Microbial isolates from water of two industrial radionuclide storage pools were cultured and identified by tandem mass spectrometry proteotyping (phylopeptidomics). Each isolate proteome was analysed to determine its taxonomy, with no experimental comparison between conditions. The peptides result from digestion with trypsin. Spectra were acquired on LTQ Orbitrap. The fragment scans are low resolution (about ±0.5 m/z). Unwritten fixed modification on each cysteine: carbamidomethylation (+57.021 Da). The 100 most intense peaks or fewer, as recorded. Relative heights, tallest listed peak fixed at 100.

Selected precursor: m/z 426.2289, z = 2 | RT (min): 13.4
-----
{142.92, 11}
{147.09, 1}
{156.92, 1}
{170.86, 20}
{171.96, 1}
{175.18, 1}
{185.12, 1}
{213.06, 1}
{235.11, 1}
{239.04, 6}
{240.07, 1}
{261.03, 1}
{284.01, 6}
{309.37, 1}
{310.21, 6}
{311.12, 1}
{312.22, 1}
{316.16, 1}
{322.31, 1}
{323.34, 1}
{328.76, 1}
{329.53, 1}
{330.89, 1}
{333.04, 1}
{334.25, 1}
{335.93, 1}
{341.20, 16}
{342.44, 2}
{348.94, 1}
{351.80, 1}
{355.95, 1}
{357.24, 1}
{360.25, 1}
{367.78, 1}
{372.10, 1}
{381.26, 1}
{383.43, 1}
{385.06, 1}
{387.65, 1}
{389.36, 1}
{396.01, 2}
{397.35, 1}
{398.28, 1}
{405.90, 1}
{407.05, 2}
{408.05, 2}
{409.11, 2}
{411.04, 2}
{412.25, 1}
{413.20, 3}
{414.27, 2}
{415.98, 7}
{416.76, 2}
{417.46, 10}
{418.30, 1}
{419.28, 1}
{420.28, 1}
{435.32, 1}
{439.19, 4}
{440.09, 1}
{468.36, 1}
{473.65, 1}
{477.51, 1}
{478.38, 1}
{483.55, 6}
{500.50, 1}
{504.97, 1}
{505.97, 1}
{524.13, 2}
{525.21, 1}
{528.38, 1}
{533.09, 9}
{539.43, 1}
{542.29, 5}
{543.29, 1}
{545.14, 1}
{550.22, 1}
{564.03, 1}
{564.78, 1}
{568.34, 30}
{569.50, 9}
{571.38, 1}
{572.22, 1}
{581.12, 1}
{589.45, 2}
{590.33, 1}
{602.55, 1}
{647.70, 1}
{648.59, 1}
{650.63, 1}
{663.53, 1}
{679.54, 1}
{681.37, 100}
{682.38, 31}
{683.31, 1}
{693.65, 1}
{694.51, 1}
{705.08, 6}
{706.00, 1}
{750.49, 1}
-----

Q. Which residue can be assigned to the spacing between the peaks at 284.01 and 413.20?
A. gap=129.19; residue=glutamate (E); residue mass=129.04

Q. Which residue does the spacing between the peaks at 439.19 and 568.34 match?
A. A gap of 129.15 fits glutamate (E), residue mass 129.04.

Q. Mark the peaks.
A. 310.21 (y2 +YK), 439.19 (y3 +E), 568.34 (y4 +E), 681.37 (y5 +L), 341.20 (y5(2+)), 170.86 (b2 +GL), 284.01 (b3 +L), 413.20 (b4 +E), 542.29 (b5 +E), 142.92 (a2), 417.46 (precursor-18(2+)), 440.09 (y3 isotope), 543.29 (b5 isotope), 569.50 (y4 isotope), 682.38 (y5 isotope)

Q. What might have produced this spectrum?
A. GLLEEYK
Probability correct: 0.99

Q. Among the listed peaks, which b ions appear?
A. b2, b3, b4 and b5.

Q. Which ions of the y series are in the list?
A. y2, y3, y4 and y5.

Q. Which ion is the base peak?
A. The peak at m/z 681.37 belongs to y5, i.e. the last 5 residues (LEEYK), charge 1+.

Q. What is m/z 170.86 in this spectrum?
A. m/z 170.86 is due to b2, that is, the first 2 residues (GL), charge 1+.